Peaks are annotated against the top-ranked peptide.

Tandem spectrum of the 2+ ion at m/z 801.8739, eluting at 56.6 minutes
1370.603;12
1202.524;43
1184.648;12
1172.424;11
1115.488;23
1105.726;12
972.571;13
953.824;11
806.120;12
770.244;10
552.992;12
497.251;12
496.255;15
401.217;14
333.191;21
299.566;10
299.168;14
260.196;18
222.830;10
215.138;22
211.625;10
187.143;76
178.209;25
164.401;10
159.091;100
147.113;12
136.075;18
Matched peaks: 147.113 = y1+ +K, 333.191 = y2+ +W, 496.255 = y3+ +Y, 1115.488 = y8+, 1202.524 = y9+ +S, 215.138 = b2+ +TL, 401.217 = b3+ +W, 1370.603 = y10-H2O+, 187.143 = a2+, 136.075 = immonium Y, 159.091 = immonium W
Proposed sequence: TLWSGM(ox)TWQYWK
Conf.: near certain
Competing matches: -
Calculated monoisotopic mass: 1601.7337 Da
Error: -0.3 ppm
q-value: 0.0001
Measured neutral mass: 1601.733 Da
Stretches of unproven order: T1-L2, G5-Q9

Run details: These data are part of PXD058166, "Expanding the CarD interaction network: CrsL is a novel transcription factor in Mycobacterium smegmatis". organism=Mycolicibacterium smegmatis. Conditions of this sample: material: cells; genotype: ApeB-FLAG; treatment: anhydrotetracycline induction; dose: 10 ng/mL anhydrotetracycline; time: stationary phase (24 h); medium: Middlebrook 7H9 with 0.2% glycerol and 0.05% Tween 80; extract: anti-FLAG immunoprecipitation eluate. The digest was prepared with trypsin. Recorded with HCD fragmentation (instrument: Orbitrap Fusion Lumos).